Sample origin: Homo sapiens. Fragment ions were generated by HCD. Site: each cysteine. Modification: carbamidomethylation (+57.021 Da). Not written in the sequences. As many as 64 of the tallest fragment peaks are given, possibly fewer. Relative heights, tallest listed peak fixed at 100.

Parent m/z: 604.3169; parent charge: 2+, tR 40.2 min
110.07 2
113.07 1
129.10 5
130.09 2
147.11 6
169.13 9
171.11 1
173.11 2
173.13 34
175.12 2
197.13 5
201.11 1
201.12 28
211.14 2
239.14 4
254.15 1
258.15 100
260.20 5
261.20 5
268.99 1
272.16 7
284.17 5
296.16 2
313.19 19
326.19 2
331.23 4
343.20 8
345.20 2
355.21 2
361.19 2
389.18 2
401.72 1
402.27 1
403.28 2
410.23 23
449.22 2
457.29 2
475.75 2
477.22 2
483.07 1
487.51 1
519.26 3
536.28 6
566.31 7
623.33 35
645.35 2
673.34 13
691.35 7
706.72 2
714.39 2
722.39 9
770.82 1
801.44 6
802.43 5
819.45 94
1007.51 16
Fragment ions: y(1) +K 147.11 | y(2) +H 284.17 | y(3) +A 355.21 | y(5) +PN 566.31 | y(6) +G 623.33 | y(7) +V 722.39 | y(8) +P 819.45 | y(8)++ 410.23 | y(9)++ +M 475.75 | y(10) +G 1007.51 | b(2) +SL 201.12 | b(3) +G 258.15 | b(4) +M 389.18 | y(1)-H2O 129.10 | y(1)-NH3 130.09 | y(8)-NH3 802.43 | a(2) 173.13 | a(4) 361.19 | internal PV-CO 169.13 | internal LG 171.11 | internal PV 197.13 | internal PVG 254.15 | internal PVGPNA 536.28 | H immonium 110.07
Interpretation: SLGMPVGPNAHK (secure)
Chemical formula: C52H86N16O15S
Precursor mass error: +1.1 ppm
Backbone bonds with an ion: 9 of 11
Observed mass: 1206.619 Da
Order not shown by the fragments: S1-L2, P8-N9